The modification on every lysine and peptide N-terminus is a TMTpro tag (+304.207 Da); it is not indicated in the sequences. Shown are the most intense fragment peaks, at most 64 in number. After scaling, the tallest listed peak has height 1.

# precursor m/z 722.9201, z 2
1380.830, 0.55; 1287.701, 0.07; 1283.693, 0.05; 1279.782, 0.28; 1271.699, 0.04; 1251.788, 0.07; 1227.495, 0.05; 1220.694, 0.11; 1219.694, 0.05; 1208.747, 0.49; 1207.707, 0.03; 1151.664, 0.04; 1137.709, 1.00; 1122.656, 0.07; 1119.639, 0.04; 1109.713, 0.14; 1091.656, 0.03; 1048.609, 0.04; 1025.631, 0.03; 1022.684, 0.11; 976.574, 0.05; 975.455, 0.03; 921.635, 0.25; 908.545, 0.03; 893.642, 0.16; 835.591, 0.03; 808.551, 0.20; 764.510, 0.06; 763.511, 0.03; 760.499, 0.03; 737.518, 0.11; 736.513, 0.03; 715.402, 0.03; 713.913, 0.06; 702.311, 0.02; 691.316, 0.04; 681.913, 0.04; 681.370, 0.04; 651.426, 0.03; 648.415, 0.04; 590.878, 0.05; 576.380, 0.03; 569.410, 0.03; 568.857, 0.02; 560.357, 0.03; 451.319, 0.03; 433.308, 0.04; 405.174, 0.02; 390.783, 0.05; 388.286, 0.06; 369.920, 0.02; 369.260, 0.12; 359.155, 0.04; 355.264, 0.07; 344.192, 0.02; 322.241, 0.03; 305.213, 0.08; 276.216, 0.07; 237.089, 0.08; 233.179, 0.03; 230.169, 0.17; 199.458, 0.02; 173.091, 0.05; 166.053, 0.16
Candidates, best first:
  KAITDAAM(+15.99) [99%]
Mods: oxidation on M8
Calculated mass: 1443.8252 Da
Error: +0.3 ppm
Bonds covered: 7 of 7
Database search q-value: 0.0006
Neutral mass: 1443.826 Da
What each peak is:
ion	m/z
y1	166.053
y2-CH4SO	173.091
y2	237.089
tag ion	305.213
y4-CH4SO	359.155
b5-H2O++	560.357
prec-H2O++	713.913
b1	737.518
b2	808.551
a3	893.642
b3	921.635
b4	1022.684
a5	1109.713
b5	1137.709
b6	1208.747
a7	1251.788
b7	1279.782

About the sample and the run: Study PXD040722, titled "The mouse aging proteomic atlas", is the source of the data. The sample material stems from Mus musculus. Protein digestion was performed with trypsin. Instrument | Orbitrap Fusion Lumos.